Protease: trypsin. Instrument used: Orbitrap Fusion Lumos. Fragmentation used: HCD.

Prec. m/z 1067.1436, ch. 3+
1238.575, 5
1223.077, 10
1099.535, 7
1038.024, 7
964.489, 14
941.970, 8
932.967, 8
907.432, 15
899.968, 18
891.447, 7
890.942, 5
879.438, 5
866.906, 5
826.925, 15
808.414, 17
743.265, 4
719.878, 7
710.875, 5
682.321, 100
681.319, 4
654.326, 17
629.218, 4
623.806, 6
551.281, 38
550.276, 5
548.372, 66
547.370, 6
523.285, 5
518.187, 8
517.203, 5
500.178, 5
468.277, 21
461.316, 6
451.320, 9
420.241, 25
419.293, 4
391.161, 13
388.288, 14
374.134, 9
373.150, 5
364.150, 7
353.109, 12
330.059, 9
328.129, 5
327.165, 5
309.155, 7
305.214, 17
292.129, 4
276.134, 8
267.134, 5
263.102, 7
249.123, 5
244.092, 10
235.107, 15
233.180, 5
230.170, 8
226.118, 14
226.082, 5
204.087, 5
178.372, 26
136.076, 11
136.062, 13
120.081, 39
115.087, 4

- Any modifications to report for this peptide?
  Modified: yes (a TMTpro tag on the N-terminus, a TMTpro tag on K10 and phosphorylation on S14).

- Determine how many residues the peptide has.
  The peptide has 21 residues.

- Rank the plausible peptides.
  [TMTpro]-DMMPQTTEQK[TMTpro]EFES[Phospho]GDFQDFT (high, 98%)

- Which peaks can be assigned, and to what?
  y2+ 267.134
b1+ 420.241
b2+ 551.281
b3+ 682.321
b5+ 907.432
b8+ 1238.575
b10++ 899.968
b11++ 964.489
b12++ 1038.024
y2-H2O+ 249.123
y3-H2O+ 364.150
b10-NH3++ 891.447
b16-H3PO4++ 1223.077
a2+ 523.285
a3+ 654.326
a5+ 879.438
internal PQ 226.118
internal DF-CO 235.107
internal QD 244.092
internal DF 263.102
internal FQ 276.134
internal PQT-H2O 309.155
internal PQT 327.165
internal DFQ 391.161
immonium F 120.081
tag ion 305.214

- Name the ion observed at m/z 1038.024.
  The peak at m/z 1038.024 is the ion b12++, which here means the first 12 residues (DMMPQTTEQKEF), charge 2+.

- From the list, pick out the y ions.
  y2.

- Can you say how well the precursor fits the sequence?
  The calculated m/z comes out at 1067.1426, for an error of +0.9 ppm.